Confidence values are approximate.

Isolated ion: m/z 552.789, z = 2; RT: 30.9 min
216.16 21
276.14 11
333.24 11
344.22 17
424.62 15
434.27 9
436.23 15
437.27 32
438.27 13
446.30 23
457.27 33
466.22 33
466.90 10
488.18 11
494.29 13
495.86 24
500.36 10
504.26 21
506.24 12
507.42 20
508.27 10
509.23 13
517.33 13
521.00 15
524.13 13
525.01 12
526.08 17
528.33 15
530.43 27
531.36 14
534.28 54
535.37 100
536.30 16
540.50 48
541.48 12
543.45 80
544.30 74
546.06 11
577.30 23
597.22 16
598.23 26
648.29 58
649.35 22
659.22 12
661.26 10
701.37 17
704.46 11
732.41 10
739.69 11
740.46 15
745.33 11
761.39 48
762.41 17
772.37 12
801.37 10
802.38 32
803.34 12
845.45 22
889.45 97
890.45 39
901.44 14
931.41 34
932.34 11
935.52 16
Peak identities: {"333.24": "y3", "446.30": "y4", "577.30": "y5", "648.29": "y6", "761.39": "y7", "889.45": "y8", "509.23": "y9^2", "216.16": "b2", "344.22": "b3", "457.27": "b4", "528.33": "b5", "659.22": "b6", "772.37": "b7", "901.44": "b8", "543.45": "precursor-H2O^2", "649.35": "y6+i", "762.41": "y7+i", "890.45": "y8+i"}
Candidate: SQQIAMLEGK
Conf.: 0.99
Calculated monoisotopic mass: 1103.5645 Da
Intensity explained: 37%
Bonds covered: 8 of 9
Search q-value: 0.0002
Order taken from the database: G9-K10

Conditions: The specimen is from Chlamydomonas reinhardtii. Sample conditions: run type: fraction series; material: whole cells; fraction: 50. Digestion was done with trypsin. The experiment used CID for fragmentation. Low-resolution MS/MS; allow 0.5 m/z on fragment masses.